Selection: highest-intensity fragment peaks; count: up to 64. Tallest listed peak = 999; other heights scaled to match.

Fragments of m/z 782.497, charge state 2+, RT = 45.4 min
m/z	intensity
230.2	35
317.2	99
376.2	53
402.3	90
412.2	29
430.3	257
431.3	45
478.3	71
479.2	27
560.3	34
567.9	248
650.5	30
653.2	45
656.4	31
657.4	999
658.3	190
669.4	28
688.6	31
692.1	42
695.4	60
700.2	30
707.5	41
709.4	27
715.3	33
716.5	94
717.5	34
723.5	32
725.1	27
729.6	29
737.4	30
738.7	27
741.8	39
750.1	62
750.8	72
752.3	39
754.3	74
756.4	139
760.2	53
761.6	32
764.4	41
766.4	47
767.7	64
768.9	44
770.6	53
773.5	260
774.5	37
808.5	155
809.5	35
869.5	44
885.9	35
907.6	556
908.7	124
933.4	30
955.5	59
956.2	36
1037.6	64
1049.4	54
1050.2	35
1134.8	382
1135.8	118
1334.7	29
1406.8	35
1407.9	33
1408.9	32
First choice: [+229.1629]-SLPPALVPPSK[+229.1629] - 0.99
Modified residues: a TMT 6/10/11-plex tag on the N-terminus and a TMT 6/10/11-plex tag on K11
Chemical formula: C68[13C]8H128N14[15N]2O18
Calculated monoisotopic mass: 1562.9802 Da
Matched intensity: 69%
Backbone bonds with an ion: 8 of 10
From protein: Epidermal growth factor receptor substrate 15 (EPS15, P42566)
Organism: Homo sapiens
Measured neutral mass: 1562.979 Da
Fragment assignments:
230.2	35	?
317.2	99	b1
376.2	53	y1
402.3	90	a2
412.2	29	b2-H2O
430.3	257	b2
431.3	45	b2+i
478.3	71	?
479.2	27	?
560.3	34	y3
567.9	248	y9(2+)
650.5	30	?
653.2	45	?
656.4	31	?
657.4	999	y4
658.3	190	y4+i
669.4	28	?
688.6	31	?
692.1	42	?
695.4	60	b5
700.2	30	?
707.5	41	?
709.4	27	?
715.3	33	?
716.5	94	?
717.5	34	?
723.5	32	?
725.1	27	?
729.6	29	?
737.4	30	?
738.7	27	?
741.8	39	?
750.1	62	?
750.8	72	?
752.3	39	?
754.3	74	?
756.4	139	y5
760.2	53	?
761.6	32	?
764.4	41	?
766.4	47	?
767.7	64	?
768.9	44	?
770.6	53	?
773.5	260	parent-H2O(2+)
774.5	37	?
808.5	155	b6
809.5	35	b6+i
869.5	44	y6
885.9	35	?
907.6	556	b7
908.7	124	b7+i
933.4	30	?
955.5	59	?
956.2	36	?
1037.6	64	y8
1049.4	54	?
1050.2	35	?
1134.8	382	y9
1135.8	118	y9+i
1334.7	29	?
1406.8	35	?
1407.9	33	?
1408.9	32	?

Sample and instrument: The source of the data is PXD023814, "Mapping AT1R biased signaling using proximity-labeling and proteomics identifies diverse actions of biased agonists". Taxonomy: Homo sapiens. The sample: material: cells (streptavidin-enriched proximity-labeled proteins); genotype: doxycycline-inducible AT1R-APEX overexpression; extract: biotin-streptavidin enrichment; method: TMT multiplexed labeling, Orbitrap. Protease for the digest: trypsin. MS/MS fragmentation: CID. Fragment masses are of low resolution, good to about 0.5 m/z.